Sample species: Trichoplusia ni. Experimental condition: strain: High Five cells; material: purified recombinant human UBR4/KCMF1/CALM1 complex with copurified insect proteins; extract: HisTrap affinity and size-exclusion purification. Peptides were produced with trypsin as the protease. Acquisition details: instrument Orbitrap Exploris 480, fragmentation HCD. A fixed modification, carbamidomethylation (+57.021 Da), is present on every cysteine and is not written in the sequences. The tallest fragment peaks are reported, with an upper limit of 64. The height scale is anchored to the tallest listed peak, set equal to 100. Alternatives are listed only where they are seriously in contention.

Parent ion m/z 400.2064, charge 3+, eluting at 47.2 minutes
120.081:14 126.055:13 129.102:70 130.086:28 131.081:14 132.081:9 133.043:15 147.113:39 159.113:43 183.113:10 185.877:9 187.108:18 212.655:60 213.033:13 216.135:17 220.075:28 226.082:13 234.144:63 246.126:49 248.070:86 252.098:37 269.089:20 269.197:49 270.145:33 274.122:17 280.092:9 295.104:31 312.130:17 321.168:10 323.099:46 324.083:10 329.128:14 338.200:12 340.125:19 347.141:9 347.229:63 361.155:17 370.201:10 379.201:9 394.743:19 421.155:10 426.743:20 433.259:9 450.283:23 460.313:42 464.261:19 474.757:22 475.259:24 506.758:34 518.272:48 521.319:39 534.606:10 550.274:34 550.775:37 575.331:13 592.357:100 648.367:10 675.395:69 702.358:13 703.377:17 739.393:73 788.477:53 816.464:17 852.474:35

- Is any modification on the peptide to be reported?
  Yes, the peptide is modified: oxidation on M5.

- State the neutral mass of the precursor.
  1197.597 Da, found by subtracting 1.00728 from the m/z and multiplying the difference by 3.

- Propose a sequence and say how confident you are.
  VSCLM(+15.99)AAFRK
Confidence: secure
Other contenders: n/a

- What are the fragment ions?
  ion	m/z
imm. F	120.081
y1-H2O	129.102
y1-NH3	130.086
imm. C(cam)	133.043
y1	147.113
a2	159.113
b2	187.108
b3-H2O	329.128
y6-CH4SO++	338.200
b3	347.141
int. SCL	361.155
y6++	370.201
y7-CH4SO++	394.743
int. CLM(+15.99)	421.155
y7++	426.743
y3-NH3	433.259
y3	450.283
y8-CH4SO++	474.757
y8-CH4SO++ iso1	475.259
y8++	506.758
y9-CH4SO++	518.272
y4	521.319
y9++	550.274
y9++ iso1	550.775
y5-NH3	575.331
y5	592.357
y6-CH4SO	675.395
y6	739.393
y7-CH4SO	788.477
y7	852.474

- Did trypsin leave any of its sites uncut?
  1 in total, after R9.